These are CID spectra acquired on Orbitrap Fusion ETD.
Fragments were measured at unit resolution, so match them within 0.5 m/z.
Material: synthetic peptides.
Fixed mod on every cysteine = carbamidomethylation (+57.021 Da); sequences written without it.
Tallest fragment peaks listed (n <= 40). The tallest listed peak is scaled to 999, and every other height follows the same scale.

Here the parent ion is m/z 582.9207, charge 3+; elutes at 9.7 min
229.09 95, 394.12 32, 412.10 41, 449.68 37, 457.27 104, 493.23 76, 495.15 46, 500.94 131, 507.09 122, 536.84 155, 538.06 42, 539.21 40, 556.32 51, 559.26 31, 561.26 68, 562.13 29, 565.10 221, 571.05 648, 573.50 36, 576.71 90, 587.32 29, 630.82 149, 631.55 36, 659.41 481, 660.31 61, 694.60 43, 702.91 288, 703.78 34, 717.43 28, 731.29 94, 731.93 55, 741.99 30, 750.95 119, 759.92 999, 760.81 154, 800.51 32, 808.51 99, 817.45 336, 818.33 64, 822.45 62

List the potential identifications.
LDGGSGSTSSSGCHPGGAR
Chance of being right: 0.99

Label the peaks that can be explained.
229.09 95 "n/a", 394.12 32 "n/a", 412.10 41 "b5-H2O", 449.68 37 "y9++", 457.27 104 "y5", 493.23 76 "y10++", 495.15 46 "n/a", 500.94 131 "n/a", 507.09 122 "y17+++", 536.84 155 "y11++", 538.06 42 "n/a", 539.21 40 "n/a", 556.32 51 "b7-H2O", 559.26 31 "n/a", 561.26 68 "n/a", 562.13 29 "n/a", 565.10 221 "n/a", 571.05 648 "n/a", 573.50 36 "n/a", 576.71 90 "n/a", 587.32 29 "y12++", 630.82 149 "y13++", 631.55 36 "n/a", 659.41 481 "y14++", 660.31 61 "n/a", 694.60 43 "n/a", 702.91 288 "y15++", 703.78 34 "n/a", 717.43 28 "n/a", 731.29 94 "y16++", 731.93 55 "n/a", 741.99 30 "n/a", 750.95 119 "n/a", 759.92 999 "y17++", 760.81 154 "n/a", 800.51 32 "n/a", 808.51 99 "y18-H2O++", 817.45 336 "y18++", 818.33 64 "n/a", 822.45 62 "n/a"

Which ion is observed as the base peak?
m/z 759.92 is assigned as y17++, that is, the last 17 residues (GGSGSTSSSGCHPGGAR), charge 2+.

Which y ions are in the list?
y5, y9, y10, y11, y12, y13, y14, y15, y16, y17 and y18.

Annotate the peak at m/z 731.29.
The signal at m/z 731.29 is annotated y16++: the last 16 residues (GSGSTSSSGCHPGGAR), charge 2+.